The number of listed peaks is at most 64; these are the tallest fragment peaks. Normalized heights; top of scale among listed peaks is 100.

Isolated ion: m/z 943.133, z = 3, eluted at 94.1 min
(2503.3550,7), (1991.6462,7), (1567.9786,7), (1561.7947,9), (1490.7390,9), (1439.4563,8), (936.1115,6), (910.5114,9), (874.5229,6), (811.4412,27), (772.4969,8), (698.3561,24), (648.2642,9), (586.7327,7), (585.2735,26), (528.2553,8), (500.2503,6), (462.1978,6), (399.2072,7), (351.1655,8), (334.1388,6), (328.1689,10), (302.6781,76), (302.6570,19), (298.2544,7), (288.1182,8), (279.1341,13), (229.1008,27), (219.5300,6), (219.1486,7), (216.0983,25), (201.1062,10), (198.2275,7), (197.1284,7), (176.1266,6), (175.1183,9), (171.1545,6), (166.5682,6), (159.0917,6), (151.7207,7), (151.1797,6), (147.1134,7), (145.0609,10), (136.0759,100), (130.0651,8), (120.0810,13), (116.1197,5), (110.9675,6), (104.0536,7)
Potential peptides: {"SGAYTGEVSAPM[+15.9949]VASTGATYVILGHSER": "high, 90%"}
Calculated monoisotopic mass: 2826.3494 Da; Bond coverage: 10 of 27; Order taken from the database: S1-G2, Y4-V13, S15-Y20, H25-E27
Peak identities: 136.0759 is immonium Y; 811.4412 is y7; 585.2735 is y5; 216.0983 is b3; 698.3561 is y6; 145.0609 is b2; 1561.7947 is y15; 1490.7390 is y14; 175.1183 is y1; 648.2642 is b7-H2O; 910.5114 is y8; 288.1182 is int(TGE); 528.2553 is y4; 104.0536 is immonium M; 462.1978 is b5-H2O

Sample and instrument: Sample conditions: organism: mouse gut metagenome; material: faeces. The enzyme used for digestion was trypsin. Instrument = Q Exactive HF; fragmentation = HCD.